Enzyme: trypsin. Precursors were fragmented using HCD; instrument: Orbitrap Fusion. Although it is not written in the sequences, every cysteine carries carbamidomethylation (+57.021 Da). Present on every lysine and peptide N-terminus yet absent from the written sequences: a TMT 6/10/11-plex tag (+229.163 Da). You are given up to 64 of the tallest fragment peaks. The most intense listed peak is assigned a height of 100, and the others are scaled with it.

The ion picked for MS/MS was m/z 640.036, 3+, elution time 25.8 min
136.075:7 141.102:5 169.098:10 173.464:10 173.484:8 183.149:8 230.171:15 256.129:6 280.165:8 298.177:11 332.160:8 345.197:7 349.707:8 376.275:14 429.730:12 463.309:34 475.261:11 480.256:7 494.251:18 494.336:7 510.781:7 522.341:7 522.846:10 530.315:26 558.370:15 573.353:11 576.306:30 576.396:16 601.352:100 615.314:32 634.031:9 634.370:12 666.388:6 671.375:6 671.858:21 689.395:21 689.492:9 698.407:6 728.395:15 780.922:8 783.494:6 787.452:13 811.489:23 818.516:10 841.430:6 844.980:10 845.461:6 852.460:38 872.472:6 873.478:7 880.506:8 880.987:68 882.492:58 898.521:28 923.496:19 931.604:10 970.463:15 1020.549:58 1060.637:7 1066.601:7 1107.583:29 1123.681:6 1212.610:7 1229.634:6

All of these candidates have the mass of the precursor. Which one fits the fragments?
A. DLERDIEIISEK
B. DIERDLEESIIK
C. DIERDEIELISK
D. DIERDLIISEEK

Option C.

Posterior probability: 99%
Fragment annotation:
230.17  tag ion
345.20  b_1
376.28  y_1
429.73  b_5^2
463.31  y_2
494.25  b_6^2
576.40  y_3
615.31  b_8^2
634.03  precursor-H2O^3
634.37  precursor-H2O^3 13C
666.39  y_9^2
671.86  b_9^2
728.40  b_10^2
787.45  y_11^2
818.52  y_5
841.43  b_5-NH3
931.60  y_6
970.46  b_6-NH3
1060.64  y_7
1212.61  b_8-NH3
1229.63  b_8
Another precursor seems to contribute: AGTAAPISPAYLTSAAAR (3+, m/z 640.03): y_5 475.26, b_4 530.32, y_6 576.31, b_5 601.35, y_7 689.40, b_6 698.41, b_7 811.49, y_8 852.46, b_8 898.52, y_9 923.50, y_10 1020.55, y_11 1107.58